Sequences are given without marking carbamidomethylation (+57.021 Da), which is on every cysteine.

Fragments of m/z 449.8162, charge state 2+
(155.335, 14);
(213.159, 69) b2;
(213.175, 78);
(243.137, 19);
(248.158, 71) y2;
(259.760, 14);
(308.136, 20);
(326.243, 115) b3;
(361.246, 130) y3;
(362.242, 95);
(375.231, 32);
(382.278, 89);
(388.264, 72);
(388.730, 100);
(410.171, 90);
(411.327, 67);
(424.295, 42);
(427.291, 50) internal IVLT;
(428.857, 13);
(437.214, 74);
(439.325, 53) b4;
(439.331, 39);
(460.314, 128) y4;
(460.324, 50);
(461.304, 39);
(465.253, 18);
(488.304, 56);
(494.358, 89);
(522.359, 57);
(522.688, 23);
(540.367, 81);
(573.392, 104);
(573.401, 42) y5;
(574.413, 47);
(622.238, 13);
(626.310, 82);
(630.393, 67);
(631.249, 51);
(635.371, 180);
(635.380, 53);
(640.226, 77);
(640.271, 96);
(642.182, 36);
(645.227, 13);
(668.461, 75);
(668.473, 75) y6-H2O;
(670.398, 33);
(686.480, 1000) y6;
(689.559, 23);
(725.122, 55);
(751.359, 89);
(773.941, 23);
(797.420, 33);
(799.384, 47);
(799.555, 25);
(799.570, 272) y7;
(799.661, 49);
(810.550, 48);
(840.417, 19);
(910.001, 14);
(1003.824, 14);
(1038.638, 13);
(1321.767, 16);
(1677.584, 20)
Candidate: VILIVLTK (prob. 99%)
Modified residues: none | Molecular formula: C44H83N9O10 | Calculated mass: 897.6263 Da | Precursor error: -9.4 ppm | Share of listed intensity explained: 43% | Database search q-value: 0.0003 | Source protein: Roadblock/LAMTOR2 domain-containing protein (NEF87_003734, A0ABY6HY26) | Organism: Candidatus Lokiarchaeum | Measured neutral mass: 897.618 Da | Order taken from the database: T7-K8

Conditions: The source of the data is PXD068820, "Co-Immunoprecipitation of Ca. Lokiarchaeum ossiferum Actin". Source organism: Candidatus Lokiarchaeum ossiferum. Sample details: material: formaldehyde-crosslinked cell lysate; treatment: anti-Lokiactin antibody pull-down; extract: immunoprecipitation, on-bead digest. Protease used: trypsin. Instrument of acquisition: timsTOF HT.